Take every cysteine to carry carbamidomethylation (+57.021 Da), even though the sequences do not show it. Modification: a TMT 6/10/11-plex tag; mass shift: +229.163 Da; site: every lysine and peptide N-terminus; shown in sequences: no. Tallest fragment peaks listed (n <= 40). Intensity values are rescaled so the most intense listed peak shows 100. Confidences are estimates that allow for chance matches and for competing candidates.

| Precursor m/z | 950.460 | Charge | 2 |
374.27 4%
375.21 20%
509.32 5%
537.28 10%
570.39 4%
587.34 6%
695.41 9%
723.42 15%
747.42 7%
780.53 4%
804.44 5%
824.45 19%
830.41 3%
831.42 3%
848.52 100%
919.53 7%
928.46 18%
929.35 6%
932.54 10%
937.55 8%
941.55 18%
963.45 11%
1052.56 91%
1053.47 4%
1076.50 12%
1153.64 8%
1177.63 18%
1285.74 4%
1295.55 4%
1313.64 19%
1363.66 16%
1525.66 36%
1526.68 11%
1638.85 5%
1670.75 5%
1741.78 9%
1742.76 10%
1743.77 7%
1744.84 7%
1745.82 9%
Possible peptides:
- GSYWTIDTCPDISR	99%
Modifications: only the fixed ones; Formula: C80[13C]4H127N20[15N]O27S; Backbone bonds with an ion: 10 of 13; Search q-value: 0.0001; Order taken from the database: G1-S2, P10-D11, S13-R14
Fragment matches: b2 at 374.27 | y3 at 375.21 | a3 at 509.32 | b3 at 537.28 | y5-NH3 at 570.39 | y5 at 587.34 | a4 at 695.41 | b4 at 723.42 | y6 at 747.42 | b5 at 824.45 | y7-H2O at 830.41 | y7-NH3 at 831.42 | y7 at 848.52 | b6-H2O at 919.53 | b6 at 937.55 | parent-H2O++ at 941.55 | y8 at 963.45 | b7 at 1052.56 | b7 M+1 at 1053.47 | y9 at 1076.50 | b8 at 1153.64 | y10 at 1177.63 | a9 at 1285.74 | b9-H2O at 1295.55 | b9 at 1313.64 | y11 at 1363.66 | b11 at 1525.66 | y12 at 1526.68 | b12 at 1638.85

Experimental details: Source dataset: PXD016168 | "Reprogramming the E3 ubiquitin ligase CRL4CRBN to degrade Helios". The sample is from Homo sapiens. Sample conditions: run type: fraction series; strain: Jurkat; material: cells; health: T-cell acute lymphoblastic leukemia cell line; time: 4 hours; tmt channels: vehicle (DMSO) x3, ALV1 1 µM, ALV2 1 µM; fraction: 8. Proteins were cut into peptides with trypsin. These are CID spectra acquired on Orbitrap Fusion Lumos. The fragment scans are low resolution (about ±0.5 m/z).